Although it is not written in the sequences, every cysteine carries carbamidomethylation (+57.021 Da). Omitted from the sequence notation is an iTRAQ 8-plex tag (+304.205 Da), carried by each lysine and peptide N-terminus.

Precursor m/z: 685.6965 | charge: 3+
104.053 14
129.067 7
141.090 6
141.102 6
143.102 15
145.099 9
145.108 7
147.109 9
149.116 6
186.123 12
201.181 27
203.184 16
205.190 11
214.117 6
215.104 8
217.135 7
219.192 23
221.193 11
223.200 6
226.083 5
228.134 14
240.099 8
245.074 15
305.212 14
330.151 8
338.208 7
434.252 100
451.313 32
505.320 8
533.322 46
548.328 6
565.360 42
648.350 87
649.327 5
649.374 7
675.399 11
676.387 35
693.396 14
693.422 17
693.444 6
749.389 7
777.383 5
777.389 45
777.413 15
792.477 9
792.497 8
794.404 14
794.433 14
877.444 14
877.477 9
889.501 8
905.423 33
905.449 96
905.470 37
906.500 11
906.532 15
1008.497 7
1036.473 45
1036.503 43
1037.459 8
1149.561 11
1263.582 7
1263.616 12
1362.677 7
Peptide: EVDEQMINVQNK
Assignment confidence: 50%
Could also be: EVDEQMLNVQNK - 50%
Ions assigned for the first candidate:
104.05 imm(M)
186.12 NV-28 internal
214.12 NV internal
215.10 VD internal
228.13 IN internal
245.07 DE internal
305.21 whole tag
434.25 b1
451.31 y1
505.32 a2
533.32 b2
548.33 y2-17
565.36 y2
648.35 b3
676.39 y3-17
693.42 y3
777.39 b4
792.50 y4
889.50 y5-17
905.45 b5
906.53 y5
1008.50 a6
1036.50 b6
1149.56 b7
1263.62 b8
1362.68 b9

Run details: Sample: Arachis hypogaea. Protease for the digest: trypsin. Acquired on TripleTOF 5600.